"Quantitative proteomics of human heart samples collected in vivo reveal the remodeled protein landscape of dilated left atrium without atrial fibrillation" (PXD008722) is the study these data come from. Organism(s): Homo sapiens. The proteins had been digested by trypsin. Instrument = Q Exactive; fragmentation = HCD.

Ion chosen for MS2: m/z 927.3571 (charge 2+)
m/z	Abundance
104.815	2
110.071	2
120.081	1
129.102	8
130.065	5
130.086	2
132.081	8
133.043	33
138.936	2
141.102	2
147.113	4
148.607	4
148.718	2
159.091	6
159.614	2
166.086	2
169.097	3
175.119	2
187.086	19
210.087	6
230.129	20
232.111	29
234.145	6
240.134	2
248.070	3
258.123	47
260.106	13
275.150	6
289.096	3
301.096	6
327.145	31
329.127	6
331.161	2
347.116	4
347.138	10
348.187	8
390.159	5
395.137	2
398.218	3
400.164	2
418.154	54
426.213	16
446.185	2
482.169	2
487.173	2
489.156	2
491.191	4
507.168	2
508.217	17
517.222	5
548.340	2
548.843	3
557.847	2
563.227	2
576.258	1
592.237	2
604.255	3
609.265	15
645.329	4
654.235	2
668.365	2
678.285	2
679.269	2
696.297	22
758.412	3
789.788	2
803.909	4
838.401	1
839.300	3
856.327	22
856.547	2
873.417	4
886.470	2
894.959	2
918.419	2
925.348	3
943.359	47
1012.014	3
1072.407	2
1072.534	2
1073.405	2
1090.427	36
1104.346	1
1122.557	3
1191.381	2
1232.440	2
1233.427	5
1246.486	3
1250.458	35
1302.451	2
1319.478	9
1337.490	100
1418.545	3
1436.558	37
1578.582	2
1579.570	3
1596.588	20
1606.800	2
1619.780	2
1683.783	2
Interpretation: AWC[+57.0215]VSC[+57.0215]FSC[+57.0215]STC[+57.0215]NSK 99%
Theoretical neutral mass: 1852.7001 Da; Share of listed intensity explained: 78%; Protein match: LIM and senescent cell antigen-like-containing domain protein 2 (LIMS2, Q7Z4I7); Protein positions: 275-289; Species: Homo sapiens
Annotation: 147.113 is y1+, 234.145 is y2+, 348.187 is y3+, 508.217 is y4+, 609.265 is y5+, 696.297 is y6+, 856.327 is y7+, 943.359 is y8+, 1090.427 is y9+, 1250.458 is y10+, 1337.490 is y11+, 1436.558 is y12+, 1596.588 is y13+, 258.123 is b2+, 418.154 is b3+, 517.222 is b4+, 604.255 is b5+, 129.102 is y1-H2O+, 130.086 is y1-NH3+, 331.161 is y3-NH3+, 491.191 is y4-NH3+, 592.237 is y5-NH3+, 678.285 is y6-H2O+, 679.269 is y6-NH3+, 839.300 is y7-NH3+, 925.348 is y8-H2O+, 1072.407 is y9-H2O+, 1073.405 is y9-NH3+, 1232.440 is y10-H2O+, 1233.427 is y10-NH3+, 1319.478 is y11-H2O+, 1418.545 is y12-H2O+, 1578.582 is y13-H2O+, 1579.570 is y13-NH3+, 789.788 is y13-H2O++, 230.129 is a2+, 390.159 is a3+, 576.258 is a5+, 232.111 is int. C[+57.0215]V-CO, 248.070 is int. SC[+57.0215], 260.106 is int. C[+57.0215]V, 329.127 is int. C[+57.0215]VS-H2O, 347.116 is int. WC[+57.0215], 347.138 is int. C[+57.0215]VS, 395.137 is int. SC[+57.0215]F, 446.185 is int. WC[+57.0215]V, 482.169 is int. SC[+57.0215]FS, 507.168 is int. C[+57.0215]VSC[+57.0215], 120.081 is imm F, 133.043 is imm C(cam), 159.091 is imm W